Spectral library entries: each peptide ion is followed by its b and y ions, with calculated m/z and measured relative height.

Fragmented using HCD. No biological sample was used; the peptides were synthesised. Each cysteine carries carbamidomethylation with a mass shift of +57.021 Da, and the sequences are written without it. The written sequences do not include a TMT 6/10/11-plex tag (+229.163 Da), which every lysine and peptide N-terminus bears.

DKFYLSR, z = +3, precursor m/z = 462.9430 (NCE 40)
175.12 100 y1
262.15 16 y2
345.20 37 b1
351.73 34 b2²⁺
375.24 13 y3
425.27 63 b3²⁺
506.80 57 b4²⁺
521.82 26 y6²⁺
538.30 18 y4
563.34 11 b5²⁺
606.86 18 b6²⁺
685.37 14 y5
702.46 1 b2
849.52 2 b3
1012.59 3 b4

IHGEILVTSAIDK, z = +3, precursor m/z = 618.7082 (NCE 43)
240.66 11 b2²⁺
269.17 14 b3²⁺
333.69 100 b4²⁺
343.25 11 b1
376.28 44 y1
390.23 69 b5²⁺
446.78 14 b6²⁺
480.31 10 b2
491.30 34 y2
496.31 1 b7²⁺
537.33 7 b3
538.33 2 y8²⁺
604.39 18 y3
666.38 50 b4
675.42 9 y4
762.46 8 y5
779.46 21 b5
863.50 8 y6
892.55 9 b6
962.57 1 y7
991.61 1 b7

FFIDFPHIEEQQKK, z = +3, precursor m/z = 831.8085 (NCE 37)
367.27 1 y2²⁺
376.28 20 y1
377.24 25 b1
431.30 3 y3²⁺
495.33 9 y4²⁺
524.31 23 b2
559.85 11 y5²⁺
567.30 19 b7²⁺
623.84 4 b8²⁺
624.37 11 y6²⁺
637.39 12 b3
680.91 16 y7²⁺
688.37 7 b9²⁺
733.53 10 y2
749.44 16 y8²⁺
752.42 100 b4
752.89 5 b10²⁺
797.97 41 y9²⁺
816.92 2 b11²⁺
861.59 8 y3
871.50 37 y10²⁺
880.95 1 b12²⁺
899.49 52 b5
929.02 9 y11²⁺
985.56 7 y12²⁺
989.65 10 y4
996.54 4 b6
1059.09 11 y13²⁺
1059.57 16 b13²⁺
1118.69 12 y5
1133.60 12 b7
1246.68 5 b8
1247.74 29 y6
1360.82 11 y7
1375.72 2 b9
1497.88 6 y8
1504.77 5 b10
1594.93 6 y9

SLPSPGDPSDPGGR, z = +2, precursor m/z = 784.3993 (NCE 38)
175.12 3 y1
317.20 20 b1
386.21 100 y4
430.29 19 b2
614.37 5 b4
685.33 13 y7
883.47 8 b7
1138.51 2 y12
1182.58 2 b10

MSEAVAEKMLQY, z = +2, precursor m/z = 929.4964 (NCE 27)
310.14 3 y2
361.21 8 b1
448.24 3 b2
577.29 10 b3
648.32 8 b4
652.87 14 b8²⁺
718.39 33 b9²⁺
747.39 19 b5
774.93 60 b10²⁺
818.43 7 b6
838.96 100 b11²⁺
911.52 14 y5
947.47 10 b7
1040.56 9 y6
1111.60 20 y7
1210.67 8 y8
1281.71 14 y9
1410.75 7 y10
1497.78 20 y11

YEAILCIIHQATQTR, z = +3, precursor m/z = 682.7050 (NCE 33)
175.12 14 y1
276.17 5 y2
393.23 5 b1
404.23 5 y3
421.22 91 y7²⁺
477.76 23 y8²⁺
505.27 18 y4
522.28 9 b2
534.30 9 y9²⁺
576.31 64 y5
593.31 23 b3
614.32 9 y10²⁺
670.86 9 y11²⁺
671.87 36 b9²⁺
704.37 100 y6
706.40 64 b4
735.90 27 b10²⁺
771.42 9 b11²⁺
819.48 45 b5
841.43 100 y7
954.51 32 y8
979.51 36 b6
1067.60 9 y9
1092.60 27 b7
1205.68 18 b8
1227.63 5 y10

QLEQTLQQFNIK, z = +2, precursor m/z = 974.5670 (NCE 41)
358.23 100 b1
376.28 55 y1
471.31 39 b2
489.36 22 y2
600.36 58 b3
603.40 24 y3
728.41 45 b4
750.47 19 y4
829.46 40 b5
878.53 10 y5
942.55 19 b6
1006.59 6 y6
1070.60 18 b7
1119.67 4 y7
1198.66 7 b8
1220.72 3 y8
1345.73 2 b9
1459.77 3 b10
1477.82 1 y10

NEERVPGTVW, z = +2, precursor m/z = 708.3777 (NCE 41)
205.10 73 y1
304.17 21 y2
344.21 58 b1
429.24 6 b5²⁺
473.26 100 b2
477.76 9 b6²⁺
506.27 18 b7²⁺
556.80 45 b8²⁺
559.29 58 y5
602.30 94 b3
606.33 21 b9²⁺
658.36 15 y6
758.40 39 b4
814.46 33 y7
857.47 9 b5
943.50 48 y8
1011.54 12 b7
1072.54 48 y9
1112.59 15 b8
1211.66 3 b9

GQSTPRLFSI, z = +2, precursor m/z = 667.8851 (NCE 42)
132.10 7 y1
219.13 22 y2
287.19 19 b1
366.20 3 y3
415.25 27 b2
428.75 36 b6²⁺
485.29 6 b7²⁺
502.28 31 b3
558.82 10 b8²⁺
602.34 19 b9²⁺
603.33 100 b4
635.39 1 y5
700.38 3 b5
732.44 22 y6
833.49 3 y7
920.52 9 y8
1048.58 6 y9

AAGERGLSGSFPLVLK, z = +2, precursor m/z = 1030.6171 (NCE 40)
301.21 24 b1
372.24 11 b2
376.28 100 y1
429.27 8 b3
489.36 48 y2
558.31 21 b4
588.43 23 y3
631.84 14 b11²⁺
680.36 27 b12²⁺
714.41 14 b5
736.91 23 b13²⁺
751.97 9 y12²⁺
786.44 8 b14²⁺
798.57 29 y5
880.52 3 y15²⁺
945.63 5 y6
1028.57 5 b9
1089.69 3 y8
1115.60 8 b10
1262.67 13 b11
1346.82 5 y11
1472.81 6 b13
1571.87 4 b14
1684.96 4 b15

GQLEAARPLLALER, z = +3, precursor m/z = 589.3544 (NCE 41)
175.12 100 y1
287.19 10 b1
304.16 5 y2
406.26 4 y7²⁺
415.25 44 b2
417.25 7 y3
478.28 22 b7²⁺
484.31 2 y8²⁺
488.28 19 y4
519.82 2 y9²⁺
526.81 2 b8²⁺
528.33 35 b3
555.34 26 y10²⁺
583.35 22 b9²⁺
601.37 24 y5
619.86 5 y11²⁺
639.89 33 b10²⁺
657.38 59 b4
675.41 46 b11²⁺
676.41 13 y12²⁺
714.45 13 y6
728.41 34 b5
731.95 15 b12²⁺
740.44 3 y13²⁺
796.47 17 b13²⁺
799.45 16 b6
811.50 88 y7
955.55 1 b7
1165.69 2 b9
1278.77 3 b10

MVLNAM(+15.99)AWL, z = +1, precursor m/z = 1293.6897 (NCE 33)
318.18 5 y2
361.21 70 b1
460.28 95 b2
573.36 86 b3
687.41 90 b4
758.44 100 b5
905.48 39 b6
976.52 36 b7
1162.60 13 b8